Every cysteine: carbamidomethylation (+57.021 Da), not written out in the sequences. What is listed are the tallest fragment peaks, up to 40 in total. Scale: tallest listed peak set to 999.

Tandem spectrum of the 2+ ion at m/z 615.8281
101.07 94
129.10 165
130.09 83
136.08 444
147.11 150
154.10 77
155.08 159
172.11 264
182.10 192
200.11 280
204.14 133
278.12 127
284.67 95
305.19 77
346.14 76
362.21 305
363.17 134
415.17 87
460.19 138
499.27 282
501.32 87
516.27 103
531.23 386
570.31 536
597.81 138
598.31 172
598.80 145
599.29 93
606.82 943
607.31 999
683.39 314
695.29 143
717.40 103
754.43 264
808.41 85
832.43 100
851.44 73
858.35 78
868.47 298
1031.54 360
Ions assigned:
y1: 147.11
y2: 204.14
y3: 305.19
y4: 362.21
y5: 499.27
y6: 570.31
y7: 683.39
y8: 754.43
y9: 868.47
y10: 1031.54
y10++: 516.27
b2: 200.11
b3: 363.17
y1-H2O: 129.10
y1-NH3: 130.09
y9-NH3: 851.44
b2-H2O: 182.10
b3-NH3: 346.14
b4-NH3: 460.19
b5-NH3: 531.23
a1: 101.07
a2: 172.11
p-H2O++: 606.82
p-NH3++: 607.31
internal YN: 278.12
immonium Y: 136.08
Potential peptides:
1) QAYNAIAHGTGK | probable
Molecular formula: C53H83N17O17; Error: +21.4 ppm; Cleavages seen: 10 of 11; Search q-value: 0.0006; Protein's organism: Carnobacterium divergens; Specificity: one end was not made by the enzyme; Stretches of unproven order: Q1-A2

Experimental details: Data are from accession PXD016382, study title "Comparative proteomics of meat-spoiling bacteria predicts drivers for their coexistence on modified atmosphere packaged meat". Experimental condition: material: bacterial cells; medium: meat simulation medium; time: exponential growth phase. Protease used: trypsin. Fragmentation was carried out by HCD, with Q Exactive HF-X as the instrument.